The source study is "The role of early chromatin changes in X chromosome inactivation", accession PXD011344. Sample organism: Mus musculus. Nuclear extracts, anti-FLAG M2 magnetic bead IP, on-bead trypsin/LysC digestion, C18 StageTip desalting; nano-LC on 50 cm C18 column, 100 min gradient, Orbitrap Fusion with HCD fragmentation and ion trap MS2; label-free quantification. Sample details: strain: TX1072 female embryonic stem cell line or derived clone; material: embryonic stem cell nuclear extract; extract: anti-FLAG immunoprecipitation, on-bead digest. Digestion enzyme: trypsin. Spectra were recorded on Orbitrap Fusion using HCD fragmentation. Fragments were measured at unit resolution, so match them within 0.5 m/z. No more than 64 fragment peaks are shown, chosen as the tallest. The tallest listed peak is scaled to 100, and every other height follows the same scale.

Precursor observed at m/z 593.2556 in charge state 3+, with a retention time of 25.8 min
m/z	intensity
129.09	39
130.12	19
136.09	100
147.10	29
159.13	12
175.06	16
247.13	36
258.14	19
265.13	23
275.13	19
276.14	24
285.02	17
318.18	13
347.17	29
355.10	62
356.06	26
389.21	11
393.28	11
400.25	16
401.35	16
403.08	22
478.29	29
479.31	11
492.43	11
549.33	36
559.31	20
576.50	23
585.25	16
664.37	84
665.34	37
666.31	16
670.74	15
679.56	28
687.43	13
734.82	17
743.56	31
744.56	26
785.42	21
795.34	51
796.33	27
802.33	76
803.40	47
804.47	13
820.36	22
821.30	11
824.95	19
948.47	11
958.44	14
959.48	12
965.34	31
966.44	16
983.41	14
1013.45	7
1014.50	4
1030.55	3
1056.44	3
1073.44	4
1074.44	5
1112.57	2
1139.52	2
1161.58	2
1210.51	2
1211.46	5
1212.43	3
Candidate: EYQRQDYMDAMAEK 99%
Modified residues: none | Chemical formula: C74H112N20O27S2 | Monoisotopic mass: 1776.7447 Da | Precursor error: +0.1 ppm | Intensity explained: 64% | Backbone bonds with an ion: 12 of 13 | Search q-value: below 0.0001 | From protein: PRKR-interacting protein 1 (Prkrip1, Q9CWV6) | Residues: 89-102
Fragment assignments:
ion	m/z
imm. Y	136.09
y6	664.37
b6-H2O	802.33
y7	795.34
b6-H2O iso1	803.40
y1-H2O	129.09
y6 iso1	665.34
y5	549.33
y12^2+	743.56
y3	347.17
y4	478.29
y1	147.10
y11^2+	679.56
y7 iso1	796.33
y2	276.14
a2	265.13
b3-H2O	403.08
b6	820.36
b4-H2O	559.31
b2-H2O or y5^2+	275.13
y13^2+	824.95
y2-H2O	258.14
b7	983.41
y8	958.44
b7^2+	492.43
y4 iso1	479.31
b6 iso1	821.30
y7-H2O^2+	389.21
b9-H2O	1211.46
y9	1073.44
y9-NH3	1056.44